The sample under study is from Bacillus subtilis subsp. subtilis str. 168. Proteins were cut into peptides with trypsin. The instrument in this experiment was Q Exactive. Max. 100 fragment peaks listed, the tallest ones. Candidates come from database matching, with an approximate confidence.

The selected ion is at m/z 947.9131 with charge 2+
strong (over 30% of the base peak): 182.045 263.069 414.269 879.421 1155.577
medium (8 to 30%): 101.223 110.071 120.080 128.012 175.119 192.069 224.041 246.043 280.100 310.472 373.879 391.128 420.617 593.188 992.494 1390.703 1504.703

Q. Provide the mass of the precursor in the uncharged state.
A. It comes to 1893.812 Da, via (m/z − 1.00728) × 2.

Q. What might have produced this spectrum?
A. DM(+15.99)QDSFYITEETLMR (prob. 0.99)

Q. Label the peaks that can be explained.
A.
Imm-F: 120.080
y1: 175.119
b2: 263.069
b3: 391.128
b5: 593.188
y7: 879.421
y8: 992.494
y9: 1155.577
y12: 1504.703

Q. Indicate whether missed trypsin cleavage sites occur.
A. Count: 0.

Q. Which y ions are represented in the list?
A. y1, y7, y8, y9 and y12.

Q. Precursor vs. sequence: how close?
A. By calculation the m/z is 947.9135, which means an error of -0.4 ppm.

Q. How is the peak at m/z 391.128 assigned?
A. That peak, m/z 391.128, is b3: the first 3 residues (DMQ), charge 1+.